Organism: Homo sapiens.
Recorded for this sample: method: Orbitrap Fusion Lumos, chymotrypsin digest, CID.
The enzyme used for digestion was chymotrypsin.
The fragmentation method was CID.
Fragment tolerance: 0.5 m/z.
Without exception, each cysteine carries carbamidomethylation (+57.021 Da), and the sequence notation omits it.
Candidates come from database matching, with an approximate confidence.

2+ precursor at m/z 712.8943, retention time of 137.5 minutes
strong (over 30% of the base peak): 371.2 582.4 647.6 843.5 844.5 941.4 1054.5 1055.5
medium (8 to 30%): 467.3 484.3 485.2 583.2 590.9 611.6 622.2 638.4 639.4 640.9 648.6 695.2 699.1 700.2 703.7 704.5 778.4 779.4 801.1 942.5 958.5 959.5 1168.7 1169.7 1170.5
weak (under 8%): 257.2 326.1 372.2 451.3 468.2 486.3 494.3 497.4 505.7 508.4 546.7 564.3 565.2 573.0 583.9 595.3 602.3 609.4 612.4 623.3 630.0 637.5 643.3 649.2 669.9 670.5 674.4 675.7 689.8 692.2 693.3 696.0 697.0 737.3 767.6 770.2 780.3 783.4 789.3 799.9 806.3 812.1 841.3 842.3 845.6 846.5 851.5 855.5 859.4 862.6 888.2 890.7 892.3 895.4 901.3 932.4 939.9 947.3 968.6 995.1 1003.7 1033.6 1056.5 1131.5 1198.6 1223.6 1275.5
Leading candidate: GQAPLDPVYLPAAL, 90%
Bond coverage: 6 of 13 | Species: Homo sapiens | Cleavage: one end was not made by the enzyme | Order taken from the database: G1-A3, P4-L5, P7-V8, P11-L14
Ion assignments: 257.2 b3, 326.1 a4, 371.2 y4, 372.2 y4 13C, 467.3 b5, 484.3 y5, 485.2 y5 13C, 564.3 b6-18, 582.4 b6, 703.7 precursor-18^2, 778.4 b8, 843.5 y8, 941.4 b9, 942.5 b9 13C, 958.5 y9, 959.5 y9 13C, 1054.5 b10, 1055.5 b10 13C, 1168.7 y11, 1169.7 y11 13C